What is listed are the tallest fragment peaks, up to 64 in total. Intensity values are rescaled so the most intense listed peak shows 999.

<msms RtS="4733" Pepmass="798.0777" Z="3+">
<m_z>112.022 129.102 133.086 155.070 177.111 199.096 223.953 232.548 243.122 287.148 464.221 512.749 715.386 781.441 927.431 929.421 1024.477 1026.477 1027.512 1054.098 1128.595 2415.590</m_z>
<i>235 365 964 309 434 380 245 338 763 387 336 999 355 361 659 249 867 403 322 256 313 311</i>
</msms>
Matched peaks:
927.431: y9+
464.221: y9++
1024.477: y10+
512.749: y10++
129.102: y1-H2O+
Hits:
1. IQK[+114.0429]ELAEITLDPPPNC[+57.0215]SAGPK 0.60
2. other 0.40

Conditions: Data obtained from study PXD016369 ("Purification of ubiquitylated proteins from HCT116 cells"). This sample is of Homo sapiens origin. Urea lysis with bortezomib; ubiquitylated proteins captured with biotinylated TR-TUBE and streptavidin beads, trypsin digestion, K-ε-GG antibody enrichment of di-Gly peptides, SDB/GC desalting; label-free LC-MS/MS on Q Exactive. Conditions of this sample: strain: HCT116; material: cells; health: colon carcinoma; treatment: untreated; dose: 0 M; time: 0 min; extract: di-Gly peptide enrichment of TUBE-captured ubiquitylated proteins. The protease here was trypsin. Note that the instrument was Q Exactive.